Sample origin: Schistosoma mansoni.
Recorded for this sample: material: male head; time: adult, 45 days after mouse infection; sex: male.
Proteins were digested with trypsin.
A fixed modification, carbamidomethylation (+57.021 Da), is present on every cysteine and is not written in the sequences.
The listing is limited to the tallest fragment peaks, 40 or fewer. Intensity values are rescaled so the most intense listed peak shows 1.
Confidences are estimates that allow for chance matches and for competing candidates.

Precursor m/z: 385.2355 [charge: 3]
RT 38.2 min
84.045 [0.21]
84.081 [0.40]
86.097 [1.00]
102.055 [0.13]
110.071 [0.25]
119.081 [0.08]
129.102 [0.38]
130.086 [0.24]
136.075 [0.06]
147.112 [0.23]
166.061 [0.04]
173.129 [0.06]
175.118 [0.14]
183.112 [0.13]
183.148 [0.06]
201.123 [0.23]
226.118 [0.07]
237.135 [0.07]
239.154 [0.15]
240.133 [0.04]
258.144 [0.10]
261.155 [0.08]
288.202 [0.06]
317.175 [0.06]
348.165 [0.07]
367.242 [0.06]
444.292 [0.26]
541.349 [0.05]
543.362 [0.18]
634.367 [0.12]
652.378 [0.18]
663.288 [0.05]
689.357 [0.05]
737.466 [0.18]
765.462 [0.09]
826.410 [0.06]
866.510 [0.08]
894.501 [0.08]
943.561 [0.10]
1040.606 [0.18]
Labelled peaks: 84.045 immonium E-H2O, 84.081 immonium K-NH3, 86.097 immonium L/I, 102.055 immonium E, 129.102 y1-H2O, 130.086 y1-NH3, 147.112 y1, 183.148 a2, 258.144 y2-H2O, 367.242 PLR internal, 652.378 PLRPTS internal, 737.466 a7, 765.462 b7, 943.561 y8, 1040.606 y9
ID: IPLRPTSIEK
Confidence in the match: high
Calculated mass: 1152.6867 Da; Error: -1.7 ppm; Matched intensity: 59%; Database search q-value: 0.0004; Protein match: mannose-1-phosphate guanylyltransferase (A0A3Q0KDS2); Residues: 189-198; Taxon: Schistosoma mansoni; Observed mass: 1152.685 Da; Order not fixed by the main ion series: L3-S7, I8-E9